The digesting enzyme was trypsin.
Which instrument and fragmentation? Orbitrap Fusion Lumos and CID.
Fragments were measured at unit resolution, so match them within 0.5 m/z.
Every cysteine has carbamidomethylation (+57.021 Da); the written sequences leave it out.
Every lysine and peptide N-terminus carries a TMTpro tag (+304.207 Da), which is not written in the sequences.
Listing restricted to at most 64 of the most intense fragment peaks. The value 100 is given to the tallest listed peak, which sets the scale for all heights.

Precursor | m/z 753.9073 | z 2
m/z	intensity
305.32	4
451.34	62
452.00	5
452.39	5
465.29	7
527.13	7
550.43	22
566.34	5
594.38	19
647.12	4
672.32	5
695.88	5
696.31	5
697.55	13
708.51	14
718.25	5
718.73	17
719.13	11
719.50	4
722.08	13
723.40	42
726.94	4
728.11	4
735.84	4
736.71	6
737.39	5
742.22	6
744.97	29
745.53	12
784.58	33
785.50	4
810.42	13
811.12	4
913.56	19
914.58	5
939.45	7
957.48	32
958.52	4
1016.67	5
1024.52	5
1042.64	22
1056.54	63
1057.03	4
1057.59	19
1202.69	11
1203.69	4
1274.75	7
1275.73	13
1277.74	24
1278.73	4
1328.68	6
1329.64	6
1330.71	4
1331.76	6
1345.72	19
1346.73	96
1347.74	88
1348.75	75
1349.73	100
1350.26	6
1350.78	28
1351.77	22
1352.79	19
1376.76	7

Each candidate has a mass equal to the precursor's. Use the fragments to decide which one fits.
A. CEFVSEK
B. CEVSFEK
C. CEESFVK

It's C: CEESFVK.

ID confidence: 0.99
Ions assigned: 451.34 = y1+ +K, 550.43 = y2+ +V, 697.55 = y3+ +F, 784.58 = y4+ +S, 913.56 = y5+ +E, 1042.64 = y6+ +E, 465.29 = b1+ +C, 594.38 = b2+ +E, 723.40 = b3+ +E, 810.42 = b4+ +S, 957.48 = b5+ +F, 1056.54 = b6+ +V, 1024.52 = y6-H2O+, 939.45 = b5-H2O+, 566.34 = a2+, 744.97 = precursor-H2O++, 785.50 = y4+ M+1, 914.58 = y5+ M+1, 958.52 = b5+ M+1